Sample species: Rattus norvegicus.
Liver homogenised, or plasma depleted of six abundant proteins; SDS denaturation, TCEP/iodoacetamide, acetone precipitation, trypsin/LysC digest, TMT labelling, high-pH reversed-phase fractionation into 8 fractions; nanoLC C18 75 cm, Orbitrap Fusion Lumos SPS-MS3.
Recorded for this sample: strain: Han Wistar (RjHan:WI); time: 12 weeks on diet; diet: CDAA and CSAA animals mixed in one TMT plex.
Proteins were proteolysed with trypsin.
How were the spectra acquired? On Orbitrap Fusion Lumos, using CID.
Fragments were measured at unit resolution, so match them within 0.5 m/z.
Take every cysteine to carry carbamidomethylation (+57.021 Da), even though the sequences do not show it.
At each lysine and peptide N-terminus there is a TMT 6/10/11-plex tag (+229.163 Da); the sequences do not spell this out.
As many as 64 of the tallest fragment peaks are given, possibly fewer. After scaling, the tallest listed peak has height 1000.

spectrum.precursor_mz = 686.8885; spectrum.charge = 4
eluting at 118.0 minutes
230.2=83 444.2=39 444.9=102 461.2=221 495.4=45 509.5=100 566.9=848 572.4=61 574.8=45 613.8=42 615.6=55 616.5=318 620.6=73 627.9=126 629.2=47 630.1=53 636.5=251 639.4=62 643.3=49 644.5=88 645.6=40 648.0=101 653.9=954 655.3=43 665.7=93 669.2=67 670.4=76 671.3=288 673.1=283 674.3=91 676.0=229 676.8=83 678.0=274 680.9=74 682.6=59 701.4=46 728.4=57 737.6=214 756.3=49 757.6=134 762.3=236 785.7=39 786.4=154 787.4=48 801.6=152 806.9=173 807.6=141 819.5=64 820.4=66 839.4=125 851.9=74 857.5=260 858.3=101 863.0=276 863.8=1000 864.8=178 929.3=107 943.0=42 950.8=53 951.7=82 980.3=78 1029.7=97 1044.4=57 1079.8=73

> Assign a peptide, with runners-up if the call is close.
KATEEDVLEQKVPEATNR (confidence 99%)

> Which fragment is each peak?
y(4) at 461.2, y(7) at 786.4, y(9)^2 at 636.5, y(11)^2 at 757.6, y(12)^2 at 806.9, y(14)^2 at 929.3, y(16)^2 at 1044.4, y(17)^2 at 1079.8, b(4)^2 at 444.9, b(5)^2 at 509.5, b(6)^2 at 566.9, b(7)^2 at 616.5, b(8)^2 at 673.1, b(9)^2 at 737.6, b(10)^2 at 801.6, b(11)^2 at 980.3, b(11)^3 at 653.9, b(12)^2 at 1029.7, b(14)^3 at 762.3, y(4)-NH3 at 444.2, y(6)-NH3 at 670.4, y(7) 13C at 787.4

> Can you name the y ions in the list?
y4, y7, y9, y11, y12, y14, y16 and y17.

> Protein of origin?
Antithrombin-III (rCG_45963, A6ID68), residues 30 to 47 (other genes whose proteins hold it: 1).